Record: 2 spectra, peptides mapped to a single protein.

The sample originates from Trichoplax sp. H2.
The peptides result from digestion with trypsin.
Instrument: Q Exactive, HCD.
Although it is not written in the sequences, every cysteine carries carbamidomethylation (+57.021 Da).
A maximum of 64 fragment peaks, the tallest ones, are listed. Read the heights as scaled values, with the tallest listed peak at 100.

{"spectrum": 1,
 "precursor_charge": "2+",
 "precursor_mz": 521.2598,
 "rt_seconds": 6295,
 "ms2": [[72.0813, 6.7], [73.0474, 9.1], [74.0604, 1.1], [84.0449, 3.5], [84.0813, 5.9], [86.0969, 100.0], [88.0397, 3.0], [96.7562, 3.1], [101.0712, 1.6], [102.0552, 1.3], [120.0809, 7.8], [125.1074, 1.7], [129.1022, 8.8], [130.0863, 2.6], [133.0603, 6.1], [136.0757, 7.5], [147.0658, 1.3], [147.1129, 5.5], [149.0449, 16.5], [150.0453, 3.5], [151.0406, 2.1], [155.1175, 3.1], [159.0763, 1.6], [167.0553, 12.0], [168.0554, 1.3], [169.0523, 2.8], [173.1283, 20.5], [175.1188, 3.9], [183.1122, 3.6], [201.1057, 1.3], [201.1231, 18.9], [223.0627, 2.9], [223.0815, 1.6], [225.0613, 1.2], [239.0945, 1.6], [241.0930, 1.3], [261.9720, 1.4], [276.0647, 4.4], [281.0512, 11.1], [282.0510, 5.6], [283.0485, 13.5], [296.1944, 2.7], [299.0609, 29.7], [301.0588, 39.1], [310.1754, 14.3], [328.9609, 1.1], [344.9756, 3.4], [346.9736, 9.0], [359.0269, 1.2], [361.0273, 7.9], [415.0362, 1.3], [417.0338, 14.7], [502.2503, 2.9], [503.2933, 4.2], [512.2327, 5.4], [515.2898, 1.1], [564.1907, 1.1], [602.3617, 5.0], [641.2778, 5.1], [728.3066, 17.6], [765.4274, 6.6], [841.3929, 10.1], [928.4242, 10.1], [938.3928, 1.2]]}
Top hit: LSLSESDYK [almost certain]
Identified fragments: imm E-H2O = 84.04 | imm K-NH3 = 84.08 | imm L/I = 86.10 | imm D = 88.04 | imm E = 102.06 | y1-H2O = 129.10 | y1-NH3 = 130.09 | imm Y = 136.08 | y1 = 147.11 | a2 = 173.13 | b2-H2O = 183.11 | b2 = 201.12 | b3-H2O = 296.19 | y2 = 310.18 | y4 = 512.23 | y5 = 641.28 | y6 = 728.31 | y7 = 841.39 | y8 = 928.42

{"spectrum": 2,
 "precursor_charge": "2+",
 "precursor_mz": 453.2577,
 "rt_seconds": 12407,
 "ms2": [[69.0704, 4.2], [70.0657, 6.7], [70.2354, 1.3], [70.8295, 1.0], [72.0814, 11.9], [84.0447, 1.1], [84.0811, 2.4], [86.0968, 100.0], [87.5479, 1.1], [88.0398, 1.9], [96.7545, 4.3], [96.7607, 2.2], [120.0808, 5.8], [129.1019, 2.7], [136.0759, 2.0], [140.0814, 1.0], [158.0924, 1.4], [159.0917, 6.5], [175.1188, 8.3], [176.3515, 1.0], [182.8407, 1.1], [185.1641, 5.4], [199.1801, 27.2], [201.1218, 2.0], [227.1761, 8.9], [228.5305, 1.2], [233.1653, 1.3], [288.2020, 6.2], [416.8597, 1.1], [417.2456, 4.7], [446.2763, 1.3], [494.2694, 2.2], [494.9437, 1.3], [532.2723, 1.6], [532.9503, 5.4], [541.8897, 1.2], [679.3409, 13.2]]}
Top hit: ILFDELR [almost certain]
Identified fragments: imm E-H2O = 84.04 | imm L/I = 86.10 | imm D = 88.04 | imm F = 120.08 | y1-NH3 = 158.09 | y1 = 175.12 | a2 = 199.18 | b2 = 227.18 | y2 = 288.20 | y3 = 417.25 | y4 = 532.27 | y5 = 679.34

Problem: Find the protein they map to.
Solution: Pyruvate kinase (TRIADDRAFT_35480, B3RNS0, Trichoplax adhaerens).

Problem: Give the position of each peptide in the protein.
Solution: LSLSESDYK (98-106), ILFDELR (349-355).

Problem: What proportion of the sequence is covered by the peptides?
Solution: Sequence coverage is 3% (16 of 486 residues).